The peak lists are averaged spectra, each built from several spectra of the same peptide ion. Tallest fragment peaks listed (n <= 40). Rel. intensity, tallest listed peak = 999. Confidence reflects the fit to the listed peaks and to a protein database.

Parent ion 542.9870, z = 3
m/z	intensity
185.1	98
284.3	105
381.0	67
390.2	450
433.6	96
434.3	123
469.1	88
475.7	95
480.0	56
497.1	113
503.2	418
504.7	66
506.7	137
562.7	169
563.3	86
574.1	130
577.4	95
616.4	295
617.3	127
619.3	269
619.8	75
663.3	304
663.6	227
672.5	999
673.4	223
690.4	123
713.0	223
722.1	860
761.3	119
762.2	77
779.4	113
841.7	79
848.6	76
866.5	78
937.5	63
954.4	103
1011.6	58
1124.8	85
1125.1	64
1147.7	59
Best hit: AIVPVPIASYLLNEK
Estimated confidence: high, 99%
Other contenders: none in contention
Elemental formula: C77H127N17O21 | Monoisotopic mass: 1625.9392 Da | Protein: Ribonuclease E (rne, P21513)
Peak assignments: b2 = 185.1, b3 = 284.3, y3 = 390.2, y7(2+) = 433.6, y8(2+) = 469.1, y4 = 503.2, b10(2+) = 506.7, b11(2+) = 562.7, y10(2+) = 574.1, b6 = 577.4, y5 = 616.4, y5+i = 617.3, b12(2+) = 619.3, y12-H2O(2+) = 663.3, y12(2+) = 672.5, b7 = 690.4, y13-H2O(2+) = 713.0, y13(2+) = 722.1, b8 or y6-H2O = 761.3, y6 = 779.4, b9 = 848.6, y7 = 866.5, y8 = 937.5, b10 = 1011.6, b11 = 1124.8, y10 = 1147.7

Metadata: Species sampled: Escherichia coli. Fragmentation = CID. Fragments were measured at unit resolution, so match them within 0.5 m/z.